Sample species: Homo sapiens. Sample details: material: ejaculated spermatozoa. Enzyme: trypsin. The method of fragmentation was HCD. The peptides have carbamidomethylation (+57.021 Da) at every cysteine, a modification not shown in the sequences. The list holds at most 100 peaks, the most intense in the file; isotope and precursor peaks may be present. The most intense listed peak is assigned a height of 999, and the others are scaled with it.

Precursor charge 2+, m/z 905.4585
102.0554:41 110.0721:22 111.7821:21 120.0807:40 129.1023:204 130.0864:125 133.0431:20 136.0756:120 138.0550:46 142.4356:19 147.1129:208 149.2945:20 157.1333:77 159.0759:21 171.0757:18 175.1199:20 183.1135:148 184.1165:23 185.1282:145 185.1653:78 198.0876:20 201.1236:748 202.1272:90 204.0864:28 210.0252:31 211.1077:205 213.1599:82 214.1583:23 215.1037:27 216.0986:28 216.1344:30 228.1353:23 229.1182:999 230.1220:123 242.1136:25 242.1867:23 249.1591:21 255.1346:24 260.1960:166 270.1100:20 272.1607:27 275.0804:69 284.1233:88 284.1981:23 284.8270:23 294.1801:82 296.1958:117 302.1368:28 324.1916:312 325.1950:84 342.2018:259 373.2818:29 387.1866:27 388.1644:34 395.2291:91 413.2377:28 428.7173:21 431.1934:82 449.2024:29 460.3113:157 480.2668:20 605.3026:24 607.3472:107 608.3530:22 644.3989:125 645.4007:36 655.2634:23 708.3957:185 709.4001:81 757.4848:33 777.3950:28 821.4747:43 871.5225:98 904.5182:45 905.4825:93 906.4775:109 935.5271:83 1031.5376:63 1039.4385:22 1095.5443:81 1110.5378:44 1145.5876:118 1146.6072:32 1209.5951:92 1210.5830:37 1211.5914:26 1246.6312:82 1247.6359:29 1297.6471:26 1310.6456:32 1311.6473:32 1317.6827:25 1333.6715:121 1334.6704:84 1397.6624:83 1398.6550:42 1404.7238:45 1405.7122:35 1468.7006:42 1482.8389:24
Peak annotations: 102.0554 (a1), 129.1023 (y1-H2O), 130.0864 (y1-NH3), 133.0431 (C(cam) immonium), 147.1129 (y1), 157.1333 (IA-CO internal), 159.0759 (AS internal), 185.1282 (IA internal), 185.1653 (VI-CO internal), 198.0876 (TN-H2O internal), 201.1236 (a2), 202.1272 (a2 isotope), 211.1077 (b2-H2O), 213.1599 (VI internal), 216.0986 (TN internal), 228.1353 (NL internal), 229.1182 (b2), 230.1220 (b2 isotope), 242.1867 (y2-H2O), 260.1960 (y2), 272.1607 (IAS internal), 275.0804 (NC internal), 284.1981 (VIA internal), 324.1916 (b3-H2O), 325.1950 (b3-H2O isotope), 342.2018 (b3), 373.2818 (y3), 388.1644 (CNL internal), 395.2291 (b4-H2O), 413.2377 (b4), 449.2024 (LTM[Oxidation]S internal), 460.3113 (y4), 605.3026 (y10 2+), 607.3472 (y5), 608.3530 (y5 isotope), 644.3989 (y6-CH4SO), 645.4007 (y6-CH4SO isotope), 708.3957 (y6), 709.4001 (y6 isotope), 757.4848 (y7-CH4SO), 821.4747 (y7), 871.5225 (y8-CH4SO), 935.5271 (y8), 1095.5443 (y9), 1209.5951 (y10), 1310.6456 (y11), 1311.6473 (y11 isotope), 1333.6715 (y12-CH4SO), 1334.6704 (y12-CH4SO isotope), 1397.6624 (y12), 1398.6550 (y12 isotope), 1468.7006 (y13)
Best hit: EVIASTNCNLTM[Oxidation]SLLK (99%)
Modifications: oxidation on M12
Intensity explained: 74%
Bonds covered: 14 of 15
Protein's organism: Homo sapiens
Stretches of unproven order: E1-V2